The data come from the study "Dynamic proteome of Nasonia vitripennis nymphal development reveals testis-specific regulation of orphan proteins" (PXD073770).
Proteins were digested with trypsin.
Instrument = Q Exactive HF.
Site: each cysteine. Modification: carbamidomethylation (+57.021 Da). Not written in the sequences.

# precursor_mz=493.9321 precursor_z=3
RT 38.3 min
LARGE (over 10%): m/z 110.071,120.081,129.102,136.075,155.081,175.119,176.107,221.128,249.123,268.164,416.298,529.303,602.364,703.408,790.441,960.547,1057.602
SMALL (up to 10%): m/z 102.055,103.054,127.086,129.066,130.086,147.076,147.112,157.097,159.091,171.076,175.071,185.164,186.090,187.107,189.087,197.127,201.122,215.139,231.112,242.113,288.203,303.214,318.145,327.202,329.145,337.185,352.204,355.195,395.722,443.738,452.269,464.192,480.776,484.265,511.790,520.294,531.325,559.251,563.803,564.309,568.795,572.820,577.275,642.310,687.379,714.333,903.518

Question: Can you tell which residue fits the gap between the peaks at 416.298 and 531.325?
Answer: Gap 115.027: aspartate (D), residue mass 115.027.

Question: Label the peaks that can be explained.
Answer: immonium F 120.08, internal-PG-CO 127.09, internal-SS-CO 147.08, internal-PG 155.08, internal-TS-H2O 171.08, internal-SS 175.07, y1 175.12, internal-TS 189.09, internal-LS 201.12, a2 221.13, b2-H2O 231.11, internal-SPG 242.11, b2 249.12, internal-PGL 268.16, y2 303.21, b3-H2O 318.15, internal-SSPG 329.15, y6²⁺ 352.20, internal-SPGL 355.20, y7²⁺ 395.72, y3 416.30, y8²⁺ 452.27, y9²⁺ 480.78, y10-H2O²⁺ 520.29, y10²⁺ 529.30, y4 531.33, b6-H2O 559.25, y11-NH3²⁺ 564.31, y11²⁺ 572.82, y5 602.36, y6 703.41, y7 790.44, y8 903.52, y9 960.55, y10 1057.60

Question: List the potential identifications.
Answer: FTSSPGLSTADLKR (99%)